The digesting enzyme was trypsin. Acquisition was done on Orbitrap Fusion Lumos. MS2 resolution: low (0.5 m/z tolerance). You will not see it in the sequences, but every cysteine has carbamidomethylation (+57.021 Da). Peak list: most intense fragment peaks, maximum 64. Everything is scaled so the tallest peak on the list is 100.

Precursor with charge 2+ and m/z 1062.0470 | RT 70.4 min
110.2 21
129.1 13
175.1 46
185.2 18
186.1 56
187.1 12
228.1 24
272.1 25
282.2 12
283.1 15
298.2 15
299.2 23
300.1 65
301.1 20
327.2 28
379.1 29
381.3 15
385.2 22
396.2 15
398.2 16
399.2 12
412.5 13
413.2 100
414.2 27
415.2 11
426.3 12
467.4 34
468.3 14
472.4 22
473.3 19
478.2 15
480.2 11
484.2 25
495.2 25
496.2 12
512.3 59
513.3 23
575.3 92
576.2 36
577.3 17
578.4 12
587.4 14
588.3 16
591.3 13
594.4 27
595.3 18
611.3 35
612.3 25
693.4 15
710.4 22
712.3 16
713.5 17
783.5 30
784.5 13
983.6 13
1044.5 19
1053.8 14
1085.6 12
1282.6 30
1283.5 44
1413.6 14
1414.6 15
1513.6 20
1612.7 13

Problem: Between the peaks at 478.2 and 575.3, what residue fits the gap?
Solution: The observed gap, 97.1, agrees with the residue mass of proline (P), 97.1.

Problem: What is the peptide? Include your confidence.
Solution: NANLVVVMGGNAAEAHPVGFR
ID confidence: 0.99

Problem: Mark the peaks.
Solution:
110.2,imm H
175.1,y1
186.1,b2
272.1,a3
282.2,b3-H2O
283.1,b3-NH3
300.1,b3
379.1,y3
385.2,a4
396.2,b4-NH3
413.2,b4
414.2,b4 iso1
478.2,y4
484.2,a5
495.2,b5-NH3
512.3,b5
513.3,b5 iso1
575.3,y5
576.2,y5 iso1
594.4,b6-NH3
611.3,b6
693.4,b7-NH3
710.4,b7
712.3,y6
783.5,y7
784.5,y7 iso1
983.6,y9
1282.6,y13
1413.6,y14

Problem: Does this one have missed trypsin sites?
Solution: None present.

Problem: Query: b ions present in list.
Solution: b2, b3, b4, b5, b6 and b7.

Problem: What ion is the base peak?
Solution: The peak at m/z 413.2 is b4: the first 4 residues (NANL), charge 1+.